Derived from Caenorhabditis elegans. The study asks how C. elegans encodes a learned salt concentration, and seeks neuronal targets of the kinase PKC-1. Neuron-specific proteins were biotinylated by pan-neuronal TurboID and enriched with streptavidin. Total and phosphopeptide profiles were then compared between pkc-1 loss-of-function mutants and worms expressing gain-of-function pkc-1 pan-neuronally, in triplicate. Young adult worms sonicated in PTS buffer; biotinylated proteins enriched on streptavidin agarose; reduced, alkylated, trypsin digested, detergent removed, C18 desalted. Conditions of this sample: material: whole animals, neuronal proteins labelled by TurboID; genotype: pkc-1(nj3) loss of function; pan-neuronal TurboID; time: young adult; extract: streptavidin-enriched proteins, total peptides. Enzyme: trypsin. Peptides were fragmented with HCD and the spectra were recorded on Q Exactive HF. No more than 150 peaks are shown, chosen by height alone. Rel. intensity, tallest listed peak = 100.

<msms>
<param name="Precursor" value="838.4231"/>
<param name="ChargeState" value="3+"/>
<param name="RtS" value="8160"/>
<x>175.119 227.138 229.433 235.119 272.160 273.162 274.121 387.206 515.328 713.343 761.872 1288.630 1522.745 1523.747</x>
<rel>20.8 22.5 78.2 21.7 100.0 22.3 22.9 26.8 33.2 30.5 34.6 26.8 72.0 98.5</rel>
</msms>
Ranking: {"SAIVYC[+57.0215]LLAPHTNEQWDLLNR": 0.90}
Modified residues: carbamidomethylation on C6
Explained intensity: 84%
Bonds covered: 6 of 20
Precursor neutral mass: 2512.247 Da
Order taken from the database: S1-I3, V4-A9, T12-D17, L18-N20
Labelled peaks: 175.119 y1; 515.328 y4; 1288.630 y10; 713.343 y11²⁺; 1522.745 y12; 761.872 y12²⁺; 272.160 b3; 235.119 int PH; 274.121 int C[+57.0215]L; 387.206 int C[+57.0215]LL; 273.162 b3 13C; 1523.747 y12 13C